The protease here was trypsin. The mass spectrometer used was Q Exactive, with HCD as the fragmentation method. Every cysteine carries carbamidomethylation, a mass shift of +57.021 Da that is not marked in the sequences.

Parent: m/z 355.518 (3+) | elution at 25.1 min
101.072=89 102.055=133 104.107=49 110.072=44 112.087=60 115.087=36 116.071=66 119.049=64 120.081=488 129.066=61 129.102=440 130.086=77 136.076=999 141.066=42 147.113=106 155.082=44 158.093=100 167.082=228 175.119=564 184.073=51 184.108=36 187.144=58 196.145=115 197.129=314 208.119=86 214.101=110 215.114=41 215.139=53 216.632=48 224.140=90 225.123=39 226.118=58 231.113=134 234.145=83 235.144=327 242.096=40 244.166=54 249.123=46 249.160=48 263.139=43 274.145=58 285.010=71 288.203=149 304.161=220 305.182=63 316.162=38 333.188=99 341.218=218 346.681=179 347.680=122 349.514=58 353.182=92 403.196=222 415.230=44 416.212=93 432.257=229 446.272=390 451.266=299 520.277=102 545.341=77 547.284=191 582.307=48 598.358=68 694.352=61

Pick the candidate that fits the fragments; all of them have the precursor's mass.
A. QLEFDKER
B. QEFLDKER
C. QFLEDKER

Option A. Tally of matched b and y ions: 8 for A, 6 for B and 6 for C.

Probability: 0.99
Peak identities: 175.119 (y1), 304.161 (y2), 432.257 (y3), 216.632 (y3++), 547.284 (y4), 274.145 (y4++), 694.352 (y5), 347.680 (y5++), 158.093 (y1-NH3), 415.230 (y3-NH3), 208.119 (y3-NH3++), 403.196 (y6-H2O++), 224.140 (b2-H2O), 225.123 (b2-NH3), 353.182 (b3-H2O), 101.072 (a1), 349.514 (p-H2O+++), 102.055 (imm. E), 112.087 (imm. R-NH3), 120.081 (imm. F)